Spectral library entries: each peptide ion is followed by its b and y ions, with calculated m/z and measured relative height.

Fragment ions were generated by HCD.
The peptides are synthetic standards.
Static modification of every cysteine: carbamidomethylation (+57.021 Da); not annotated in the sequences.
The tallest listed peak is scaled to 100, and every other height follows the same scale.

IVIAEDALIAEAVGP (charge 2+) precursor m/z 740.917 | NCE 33
1009.593:7 (b(10))
938.556:15 (b(9))
825.472:37 (b(8))
712.388:35 (b(7))
641.350:7 (b(6))
472.240:4 (y(5))
397.281:6 (b(4))
343.198:4 (y(4))
326.244:8 (b(3))
272.160:7 (y(3))
213.160:29 (b(2))
173.092:100 (y(2))
116.071:60 (y(1))

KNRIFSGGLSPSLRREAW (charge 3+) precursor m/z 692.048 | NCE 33
1060.590:21 (b(10))
973.558:34 (b(9))
935.524:6 (b(17) 2+)
917.495:5 (y(7))
860.474:72 (b(8))
838.449:100 (y(15) 2+)
830.463:6 (y(6))
803.452:9 (b(7))
781.907:86 (y(14) 2+)
757.434:12 (b(14) 2+)
746.431:12 (b(6))
708.373:55 (y(13) 2+)
664.857:23 (y(12) 2+)
659.399:9 (b(5))
636.346:10 (y(11) 2+)
622.841:5 (b(12) 2+)
607.836:8 (y(10) 2+)
579.325:13 (b(11) 2+)
561.278:33 (y(4))
551.294:24 (y(9) 2+)
530.799:78 (b(10) 2+)
512.330:9 (b(4))
507.778:60 (y(8) 2+)
487.283:76 (b(9) 2+)
459.251:4 (y(7) 2+)
430.741:71 (b(8) 2+)
415.735:13 (y(6) 2+)
405.177:5 (y(3))
399.246:73 (b(3))
373.719:6 (b(6) 2+)
359.193:7 (y(5) 2+)
276.134:30 (y(2))
243.145:12 (b(2))
205.097:87 (y(1))

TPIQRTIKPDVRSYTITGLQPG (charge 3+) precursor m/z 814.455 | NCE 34
1150.658:28 (b(10))
1135.137:32 (b(20) 2+)
1122.129:4 (y(20) 2+)
1071.108:19 (b(19) 2+)
1014.565:36 (b(18) 2+)
986.055:4 (b(17) 2+)
938.578:6 (b(8))
935.531:7 (b(16) 2+)
878.989:2 (b(15) 2+)
810.483:3 (b(7))
703.417:3 (b(12) 2+)
596.352:3 (b(5))
440.250:2 (b(4))
414.235:2 (y(4))
301.151:2 (y(3))
199.108:3 (b(2))
173.092:100 (y(2))